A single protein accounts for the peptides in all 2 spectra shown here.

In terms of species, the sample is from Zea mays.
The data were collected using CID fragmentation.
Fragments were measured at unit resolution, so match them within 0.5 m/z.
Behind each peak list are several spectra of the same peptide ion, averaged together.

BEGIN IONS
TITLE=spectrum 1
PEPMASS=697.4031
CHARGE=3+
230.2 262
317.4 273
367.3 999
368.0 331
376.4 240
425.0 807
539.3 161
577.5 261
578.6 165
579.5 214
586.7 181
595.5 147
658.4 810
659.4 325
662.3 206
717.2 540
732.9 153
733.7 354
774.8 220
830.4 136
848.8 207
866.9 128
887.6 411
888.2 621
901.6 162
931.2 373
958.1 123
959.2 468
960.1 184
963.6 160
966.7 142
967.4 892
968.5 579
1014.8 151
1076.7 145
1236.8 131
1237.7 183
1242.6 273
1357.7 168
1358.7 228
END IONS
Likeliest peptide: [+229.1629]-SPEDATALIDDK[+229.1629]K[+229.1629]
How sure: secure
Matched peaks:
317.4 b1
367.3 y2(2+)
376.4 y1
425.0 y3(2+)
539.3 y5(2+)
595.5 y6(2+)
658.4 b4
659.4 b4 M+1
717.2 y9(2+)
733.7 y2
774.8 y10(2+)
848.8 y3
887.6 y12(2+)
901.6 b7
963.6 y4
1014.8 b8
1076.7 y5
1242.6 b10
1357.7 b11

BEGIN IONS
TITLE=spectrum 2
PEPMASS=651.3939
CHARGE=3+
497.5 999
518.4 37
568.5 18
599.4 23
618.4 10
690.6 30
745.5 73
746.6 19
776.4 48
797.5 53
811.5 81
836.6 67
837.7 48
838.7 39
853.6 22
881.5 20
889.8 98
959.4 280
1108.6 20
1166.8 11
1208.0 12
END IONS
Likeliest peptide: [+229.1629]-TADDIVDFIK[+229.1629]K[+229.1629]
How sure: secure
Matched peaks:
497.5 y4(2+)
745.5 b5
746.6 b5 M+1
776.4 y9(2+)
811.5 y10(2+)
959.4 b7
1108.6 y5

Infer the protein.
Protein disulfide-isomerase (PDI, P52588).

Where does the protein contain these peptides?
SPEDATALIDDKK (153-165), TADDIVDFIKK (472-482).

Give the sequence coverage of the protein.
Residues covered: 24; residues in the protein: 513; coverage: 5%.